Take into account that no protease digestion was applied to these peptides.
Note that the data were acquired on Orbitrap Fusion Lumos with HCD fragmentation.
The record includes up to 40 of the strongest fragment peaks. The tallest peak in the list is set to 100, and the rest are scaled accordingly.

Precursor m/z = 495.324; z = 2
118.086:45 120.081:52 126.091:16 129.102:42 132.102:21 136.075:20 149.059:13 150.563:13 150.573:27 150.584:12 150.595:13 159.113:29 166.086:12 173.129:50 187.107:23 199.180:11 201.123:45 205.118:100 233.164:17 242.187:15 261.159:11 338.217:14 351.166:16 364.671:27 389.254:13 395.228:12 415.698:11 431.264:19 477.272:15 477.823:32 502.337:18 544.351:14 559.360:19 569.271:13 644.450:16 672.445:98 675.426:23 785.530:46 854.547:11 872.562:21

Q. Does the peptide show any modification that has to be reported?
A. None.

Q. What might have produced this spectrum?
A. KLFIGLISV
Probability correct: 99%

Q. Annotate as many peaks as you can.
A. y1 at 118.086; imm. F at 120.081; internal-IS-CO at 173.129; y2-H2O at 187.107; internal-IS at 201.123; y2 at 205.118; internal-LF-CO at 233.164; b2 at 242.187; internal-LF at 261.159; b3 at 389.254; internal-LFIG at 431.264; b4 at 502.337; b5 at 559.360; a6 at 644.450; b6 at 672.445; b7 at 785.530; b8-H2O at 854.547; b8 at 872.562

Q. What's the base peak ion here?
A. The m/z 205.118 peak is y2, meaning the last 2 residues (SV), charge 1+.